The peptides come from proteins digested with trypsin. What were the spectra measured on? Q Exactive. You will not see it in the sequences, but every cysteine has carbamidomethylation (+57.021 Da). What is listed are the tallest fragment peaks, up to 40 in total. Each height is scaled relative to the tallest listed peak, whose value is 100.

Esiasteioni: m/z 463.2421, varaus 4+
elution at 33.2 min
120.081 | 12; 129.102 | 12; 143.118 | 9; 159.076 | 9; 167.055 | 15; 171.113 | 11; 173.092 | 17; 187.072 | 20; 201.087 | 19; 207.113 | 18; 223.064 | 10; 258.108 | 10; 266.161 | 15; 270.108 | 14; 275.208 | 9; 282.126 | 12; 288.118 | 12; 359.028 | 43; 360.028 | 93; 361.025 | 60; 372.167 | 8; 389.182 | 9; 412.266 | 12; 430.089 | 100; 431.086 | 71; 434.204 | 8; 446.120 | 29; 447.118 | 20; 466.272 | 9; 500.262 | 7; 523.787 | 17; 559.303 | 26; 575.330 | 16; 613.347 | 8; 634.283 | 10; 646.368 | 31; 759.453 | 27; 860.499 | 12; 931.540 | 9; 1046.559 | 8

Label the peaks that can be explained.
275.208 (y2), 412.266 (y3), 575.330 (y4), 646.368 (y5), 759.453 (y6), 860.499 (y7), 931.540 (y8), 466.272 (y8++), 1046.559 (y9), 523.787 (y9++), 559.303 (y10++), 201.087 (b2), 288.118 (b3), 634.283 (b6), 129.102 (y1-H2O), 270.108 (b3-H2O), 173.092 (a2), 258.108 (internal ADA), 372.167 (internal AYH), 434.204 (internal SFQA), 500.262 (internal AYHK), 120.081 (immonium F)

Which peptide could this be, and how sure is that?
AESFQAVADATLAYHKK
Certainty: 99%
Close rivals: none